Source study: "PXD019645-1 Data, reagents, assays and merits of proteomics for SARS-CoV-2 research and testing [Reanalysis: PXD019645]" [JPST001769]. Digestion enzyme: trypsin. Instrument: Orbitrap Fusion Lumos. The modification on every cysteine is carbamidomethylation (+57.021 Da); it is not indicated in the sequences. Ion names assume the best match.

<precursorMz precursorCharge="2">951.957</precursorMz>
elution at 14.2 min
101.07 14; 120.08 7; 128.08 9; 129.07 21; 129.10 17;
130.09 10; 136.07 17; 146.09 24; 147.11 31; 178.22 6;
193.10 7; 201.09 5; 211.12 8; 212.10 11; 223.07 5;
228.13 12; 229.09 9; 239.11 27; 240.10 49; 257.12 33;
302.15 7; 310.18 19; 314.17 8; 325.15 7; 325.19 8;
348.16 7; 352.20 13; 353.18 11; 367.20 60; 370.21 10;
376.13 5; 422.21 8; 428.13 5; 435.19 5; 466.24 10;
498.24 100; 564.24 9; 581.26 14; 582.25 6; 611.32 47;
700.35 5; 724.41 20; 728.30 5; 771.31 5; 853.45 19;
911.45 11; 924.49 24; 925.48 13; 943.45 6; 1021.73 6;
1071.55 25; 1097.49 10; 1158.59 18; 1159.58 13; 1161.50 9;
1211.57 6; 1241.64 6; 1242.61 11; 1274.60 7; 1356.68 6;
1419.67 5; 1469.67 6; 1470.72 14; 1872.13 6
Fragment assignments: 101.07 -> a1, 120.08 -> immonium F, 129.10 -> y1-18, 130.09 -> y1-17, 136.07 -> immonium Y, 147.11 -> y1, 201.09 -> int. AE, 228.13 -> int. LN, 229.09 -> int. NN, 239.11 -> b2-18, 240.10 -> b2-17, 257.12 -> b2, 302.15 -> int. IMG, 310.18 -> y2, 314.17 -> int. AEI, 348.16 -> int. FAE, 352.20 -> b3-18, 353.18 -> b3-17, 367.20 -> y3, 370.21 -> b3, 435.19 -> int. SFAE, 466.24 -> b4-18, 498.24 -> y4, 581.26 -> b5-17, 611.32 -> y5, 724.41 -> y6, 728.30 -> b6-17, 853.45 -> y7, 924.49 -> y8, 943.45 -> prec-17^2+, 1071.55 -> y9, 1158.59 -> y10, 1161.50 -> b10-18, 1419.67 -> y12
Plausible peptides:
1) QQLNNM[+15.9949]SFAEIIMGYK, firm
Formula: C83H131N21O26S2 | Monoisotopic mass: 1901.9016 Da | Intensity explained: 72% | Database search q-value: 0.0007 | Measured neutral mass: 1901.899 Da